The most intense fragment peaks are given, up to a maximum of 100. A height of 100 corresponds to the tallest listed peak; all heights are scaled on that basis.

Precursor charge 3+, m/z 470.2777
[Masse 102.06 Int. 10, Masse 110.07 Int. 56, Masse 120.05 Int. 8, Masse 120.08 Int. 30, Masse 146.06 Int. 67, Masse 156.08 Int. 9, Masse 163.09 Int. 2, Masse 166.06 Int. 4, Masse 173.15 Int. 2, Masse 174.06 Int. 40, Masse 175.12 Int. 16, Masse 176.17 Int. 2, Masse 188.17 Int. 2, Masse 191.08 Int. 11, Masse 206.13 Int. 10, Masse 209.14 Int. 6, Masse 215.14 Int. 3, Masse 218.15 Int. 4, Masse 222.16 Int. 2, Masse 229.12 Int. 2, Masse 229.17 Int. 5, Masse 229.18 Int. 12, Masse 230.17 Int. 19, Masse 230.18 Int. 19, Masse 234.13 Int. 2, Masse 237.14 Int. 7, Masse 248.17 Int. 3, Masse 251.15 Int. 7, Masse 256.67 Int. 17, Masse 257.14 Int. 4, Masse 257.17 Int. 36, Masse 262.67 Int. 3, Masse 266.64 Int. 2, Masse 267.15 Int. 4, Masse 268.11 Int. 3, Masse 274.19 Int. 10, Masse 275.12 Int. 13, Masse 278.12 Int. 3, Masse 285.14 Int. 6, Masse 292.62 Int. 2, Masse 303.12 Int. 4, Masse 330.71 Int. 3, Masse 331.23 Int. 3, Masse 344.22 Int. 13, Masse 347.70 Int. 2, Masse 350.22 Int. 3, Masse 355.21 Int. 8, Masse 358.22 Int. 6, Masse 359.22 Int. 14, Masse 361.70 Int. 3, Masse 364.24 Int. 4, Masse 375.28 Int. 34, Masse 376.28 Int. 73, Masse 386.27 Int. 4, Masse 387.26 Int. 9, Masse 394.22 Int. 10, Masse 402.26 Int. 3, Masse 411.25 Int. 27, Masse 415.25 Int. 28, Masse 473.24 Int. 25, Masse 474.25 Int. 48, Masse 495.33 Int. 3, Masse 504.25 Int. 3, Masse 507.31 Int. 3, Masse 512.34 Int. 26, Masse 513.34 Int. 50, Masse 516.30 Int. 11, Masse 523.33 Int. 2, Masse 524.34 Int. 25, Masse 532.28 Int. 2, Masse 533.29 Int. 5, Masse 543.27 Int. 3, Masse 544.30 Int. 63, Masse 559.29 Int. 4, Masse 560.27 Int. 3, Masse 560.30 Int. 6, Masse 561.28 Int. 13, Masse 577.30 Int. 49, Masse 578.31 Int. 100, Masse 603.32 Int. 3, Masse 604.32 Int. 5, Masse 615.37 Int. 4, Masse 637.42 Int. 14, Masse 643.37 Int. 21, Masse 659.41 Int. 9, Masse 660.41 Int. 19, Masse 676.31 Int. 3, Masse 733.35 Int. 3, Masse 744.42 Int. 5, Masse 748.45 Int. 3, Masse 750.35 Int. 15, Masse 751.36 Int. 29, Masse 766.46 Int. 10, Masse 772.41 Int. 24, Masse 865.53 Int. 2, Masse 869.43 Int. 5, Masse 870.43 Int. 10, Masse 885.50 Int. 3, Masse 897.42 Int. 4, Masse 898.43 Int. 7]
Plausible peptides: {"[TMT6plex]-NAEVEIIHVR": "99%"}
Calculated mass: 1407.8037 Da
Intensity explained: 30%
Bonds covered: 9 of 9
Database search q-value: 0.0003
Protein's organism: Desulfitobacterium hafniense
Observed mass: 1407.811 Da
Order taken from the database: none
Assignments:
175.12: y1
274.19: y2
411.25: y3
206.13: y3^2+
524.34: y4
262.67: y4^2+
637.42: y5
766.46: y6
865.53: y7
344.22: b1
415.25: b2
544.30: b3
643.37: b4
772.41: b5
885.50: b6
394.22: y3-NH3
507.31: y4-NH3
748.45: y6-H2O
387.26: a2
516.30: a3
615.37: a4
744.42: a5
350.22: internal-IHV
364.24: internal-IIH
102.06: immonium E
110.07: immonium H
230.17: whole tag

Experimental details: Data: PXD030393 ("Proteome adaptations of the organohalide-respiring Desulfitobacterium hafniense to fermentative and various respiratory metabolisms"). Source organism: Desulfitobacterium hafniense DCB-2. Experimental condition: strain: DCB-2; material: cells; extract: OFF-Gel peptide fraction; fraction: 05. Peptides were generated by digestion with trypsin. Instrument: Orbitrap Fusion Lumos, HCD.